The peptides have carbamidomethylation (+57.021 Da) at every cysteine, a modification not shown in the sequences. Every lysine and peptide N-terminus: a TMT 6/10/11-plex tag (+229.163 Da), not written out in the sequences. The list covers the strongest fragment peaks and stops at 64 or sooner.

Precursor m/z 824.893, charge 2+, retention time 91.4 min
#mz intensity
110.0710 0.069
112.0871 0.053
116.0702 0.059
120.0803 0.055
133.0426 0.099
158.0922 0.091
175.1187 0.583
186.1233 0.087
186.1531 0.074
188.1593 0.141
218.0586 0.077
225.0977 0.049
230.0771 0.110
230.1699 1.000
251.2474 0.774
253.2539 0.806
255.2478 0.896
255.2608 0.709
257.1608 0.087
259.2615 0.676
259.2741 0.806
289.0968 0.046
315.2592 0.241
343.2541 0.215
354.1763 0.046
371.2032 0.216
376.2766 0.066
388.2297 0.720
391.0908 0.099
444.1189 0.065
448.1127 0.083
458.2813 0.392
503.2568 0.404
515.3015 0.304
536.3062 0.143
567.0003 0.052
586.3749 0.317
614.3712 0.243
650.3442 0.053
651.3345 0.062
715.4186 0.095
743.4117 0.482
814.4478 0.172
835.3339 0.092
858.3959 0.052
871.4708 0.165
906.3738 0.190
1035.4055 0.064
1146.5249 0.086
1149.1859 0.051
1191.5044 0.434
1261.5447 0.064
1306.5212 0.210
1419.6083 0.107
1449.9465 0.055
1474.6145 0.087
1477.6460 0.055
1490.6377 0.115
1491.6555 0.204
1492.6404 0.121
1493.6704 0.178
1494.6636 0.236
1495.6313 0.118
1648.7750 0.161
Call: LDGVEAGCDDNVR (99%)
PTMs: only the fixed ones
Molecular formula: C63[13C]4H110N19[15N]O26S
Calculated mass: 1647.7725 Da
Explained intensity: 50%
Bonds covered: 10 of 12
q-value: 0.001
Order taken from the database: C8-D9, N11-V12
Ions assigned: y1 at 175.1187; y3 at 388.2297; y4 at 503.2568; y7 at 835.3339; y8 at 906.3738; y9 at 1035.4055; y11 at 1191.5044; y12 at 1306.5212; b1 at 343.2541; b2 at 458.2813; b3 at 515.3015; b4 at 614.3712; b5 at 743.4117; b6 at 814.4478; b7 at 871.4708; b9 at 1146.5249; b10 at 1261.5447; y1-NH3 at 158.0922; y2-NH3 at 257.1608; y3-NH3 at 371.2032; a1 at 315.2592; a4 at 586.3749; a5 at 715.4186; prec at 1648.7750; int(AGC) at 289.0968; int(CDD) at 391.0908; int(GCDD) at 448.1127; immonium R-NH3 at 112.0871; immonium C(cam) at 133.0426; cleaved tag at 230.1699

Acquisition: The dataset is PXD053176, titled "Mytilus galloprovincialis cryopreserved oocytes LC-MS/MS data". Derived from Mytilus galloprovincialis. Recorded for this sample: material: oocytes; multiplexed conditions: seawater control, DMSO 1.5 M, ethylene glycol 1.5 M, each cryoprotectant with flash freezing or monitored slow freezing; fraction: 1. Digest: trypsin. The instrument used was LTQ Orbitrap Elite.